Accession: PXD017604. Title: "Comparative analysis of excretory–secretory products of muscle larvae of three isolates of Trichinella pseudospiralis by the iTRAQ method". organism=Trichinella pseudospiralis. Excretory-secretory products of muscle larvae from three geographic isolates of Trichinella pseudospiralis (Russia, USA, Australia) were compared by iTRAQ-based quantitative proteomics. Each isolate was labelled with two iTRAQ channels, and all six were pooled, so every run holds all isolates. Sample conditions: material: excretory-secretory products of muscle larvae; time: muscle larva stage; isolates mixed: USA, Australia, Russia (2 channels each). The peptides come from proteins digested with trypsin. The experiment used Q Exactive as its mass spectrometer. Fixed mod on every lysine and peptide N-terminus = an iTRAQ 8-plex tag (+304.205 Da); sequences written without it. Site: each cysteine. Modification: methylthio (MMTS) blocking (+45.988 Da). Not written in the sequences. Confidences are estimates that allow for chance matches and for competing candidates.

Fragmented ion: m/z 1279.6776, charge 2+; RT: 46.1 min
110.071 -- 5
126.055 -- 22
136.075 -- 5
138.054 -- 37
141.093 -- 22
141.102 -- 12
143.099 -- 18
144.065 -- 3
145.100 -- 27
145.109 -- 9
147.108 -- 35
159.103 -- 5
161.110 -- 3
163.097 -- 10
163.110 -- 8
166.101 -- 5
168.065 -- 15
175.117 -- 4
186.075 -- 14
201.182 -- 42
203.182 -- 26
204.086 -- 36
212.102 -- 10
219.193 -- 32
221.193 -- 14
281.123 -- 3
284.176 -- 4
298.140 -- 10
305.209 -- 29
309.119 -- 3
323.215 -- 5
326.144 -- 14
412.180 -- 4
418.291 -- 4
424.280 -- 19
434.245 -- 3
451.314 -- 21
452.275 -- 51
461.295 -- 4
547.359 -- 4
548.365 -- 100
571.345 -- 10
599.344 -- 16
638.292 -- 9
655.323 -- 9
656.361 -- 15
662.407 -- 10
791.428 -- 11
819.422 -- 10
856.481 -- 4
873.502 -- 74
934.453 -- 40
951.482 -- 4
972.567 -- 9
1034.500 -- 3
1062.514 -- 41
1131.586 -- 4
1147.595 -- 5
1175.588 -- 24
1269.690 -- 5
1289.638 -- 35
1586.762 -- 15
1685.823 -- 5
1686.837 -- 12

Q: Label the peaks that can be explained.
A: 451.314 -> y1 | 548.365 -> y2 | 662.407 -> y3 | 873.502 -> y5 | 972.567 -> y6 | 1269.690 -> y9 | 452.275 -> b1 | 599.344 -> b2 | 656.361 -> b3 | 819.422 -> b4 | 934.453 -> b5 | 1062.514 -> b6 | 1175.588 -> b7 | 1289.638 -> b8 | 1586.762 -> b11 | 1685.823 -> b12 | 856.481 -> y5-NH3 | 424.280 -> a1 | 571.345 -> a2 | 791.428 -> a4 | 1147.595 -> a7 | 212.102 -> NP internal | 326.144 -> PNN internal | 412.180 -> NPAE internal | 136.075 -> immonium Y | 305.209 -> tag ion

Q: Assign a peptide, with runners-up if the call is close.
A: FFGYDQINPAEVPNNPK (confident)